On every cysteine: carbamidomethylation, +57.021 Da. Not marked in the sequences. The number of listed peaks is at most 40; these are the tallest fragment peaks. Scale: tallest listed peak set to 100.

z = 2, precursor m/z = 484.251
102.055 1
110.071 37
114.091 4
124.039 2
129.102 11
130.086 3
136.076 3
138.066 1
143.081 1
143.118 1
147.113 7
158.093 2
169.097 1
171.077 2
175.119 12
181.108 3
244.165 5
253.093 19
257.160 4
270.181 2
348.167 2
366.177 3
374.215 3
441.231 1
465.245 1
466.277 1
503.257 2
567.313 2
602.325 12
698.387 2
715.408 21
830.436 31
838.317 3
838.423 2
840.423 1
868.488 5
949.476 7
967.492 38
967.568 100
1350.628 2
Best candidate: HDIVEQAR
Certainty: confident
Next best: n/a
PTMs: none
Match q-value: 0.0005
Precursor neutral mass: 966.487 Da
Stretches of unproven order: Q6-A7
Fragment matches: [(102.06, "immonium E"), (110.07, "immonium H"), (158.09, "y1-NH3"), (175.12, "y1"), (253.09, "b2"), (348.17, "b3-H2O"), (366.18, "b3"), (374.22, "y3"), (465.25, "b4"), (503.26, "y4"), (602.33, "y5"), (698.39, "y6-NH3"), (715.41, "y6"), (830.44, "y7"), (967.49, "parent")]

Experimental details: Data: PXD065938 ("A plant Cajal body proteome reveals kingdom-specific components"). Species: Nicotiana benthamiana. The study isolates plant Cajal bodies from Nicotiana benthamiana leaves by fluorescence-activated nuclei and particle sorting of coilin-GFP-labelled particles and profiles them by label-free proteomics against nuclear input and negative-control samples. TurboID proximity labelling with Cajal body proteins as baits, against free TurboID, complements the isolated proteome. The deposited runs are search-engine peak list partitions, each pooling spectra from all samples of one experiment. Conditions of this sample: material: leaf nuclear fractions and isolated Cajal bodies; extract: fluorescence-activated sorted nuclei and particles, crosslink reversed; method: label-free, Orbitrap Exploris 480, top20 HCD; pooled peak list. For digestion, trypsin was used. Charge deconvolution was applied to those fragments whose charge was readable.